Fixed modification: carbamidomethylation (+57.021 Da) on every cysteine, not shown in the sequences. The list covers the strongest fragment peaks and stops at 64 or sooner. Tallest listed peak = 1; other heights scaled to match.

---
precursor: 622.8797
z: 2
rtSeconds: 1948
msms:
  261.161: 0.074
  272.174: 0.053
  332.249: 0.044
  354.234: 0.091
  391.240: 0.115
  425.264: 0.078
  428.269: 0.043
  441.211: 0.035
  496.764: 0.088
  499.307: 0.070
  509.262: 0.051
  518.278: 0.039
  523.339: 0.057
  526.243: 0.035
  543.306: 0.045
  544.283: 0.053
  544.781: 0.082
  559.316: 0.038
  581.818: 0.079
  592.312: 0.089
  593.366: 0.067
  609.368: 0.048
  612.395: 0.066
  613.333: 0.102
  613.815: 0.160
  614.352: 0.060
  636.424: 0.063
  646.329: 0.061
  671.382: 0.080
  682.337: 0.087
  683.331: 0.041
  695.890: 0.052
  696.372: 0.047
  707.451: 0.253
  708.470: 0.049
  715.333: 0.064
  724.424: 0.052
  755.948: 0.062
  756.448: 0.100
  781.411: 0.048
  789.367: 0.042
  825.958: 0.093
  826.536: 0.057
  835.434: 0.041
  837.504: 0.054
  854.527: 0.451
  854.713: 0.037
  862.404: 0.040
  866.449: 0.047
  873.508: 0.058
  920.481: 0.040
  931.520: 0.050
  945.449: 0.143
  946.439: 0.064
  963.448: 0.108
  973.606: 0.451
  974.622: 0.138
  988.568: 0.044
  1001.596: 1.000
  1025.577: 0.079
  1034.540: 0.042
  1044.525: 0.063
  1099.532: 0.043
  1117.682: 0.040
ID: RGPVILAFFPK
Estimated confidence: 98%
Elemental formula: C62H97N15O12
Share of listed intensity explained: 44%
Backbone bonds with an ion: 5 of 10
From protein: thioredoxin-dependent peroxiredoxin (MXAN_6310, Q1CYT8)
Residues: 43-53
Peak labels: 354.234 is b7++, 391.240 is y3, 523.339 is b5, 592.312 is y5-NH3, 636.424 is b6, 707.451 is b7, 826.536 is a8, 837.504 is b8-NH3, 854.527 is b8, 973.606 is a9, 1001.596 is b9

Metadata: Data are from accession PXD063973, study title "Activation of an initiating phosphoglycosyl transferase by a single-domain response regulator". The sample derives from Myxococcus xanthus DK 1622. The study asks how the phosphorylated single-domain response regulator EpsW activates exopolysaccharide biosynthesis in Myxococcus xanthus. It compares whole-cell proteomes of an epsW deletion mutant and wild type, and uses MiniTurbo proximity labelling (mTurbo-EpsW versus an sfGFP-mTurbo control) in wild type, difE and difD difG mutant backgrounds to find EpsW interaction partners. For digestion, trypsin was used. Instrument = Orbitrap Exploris 480; fragmentation = HCD.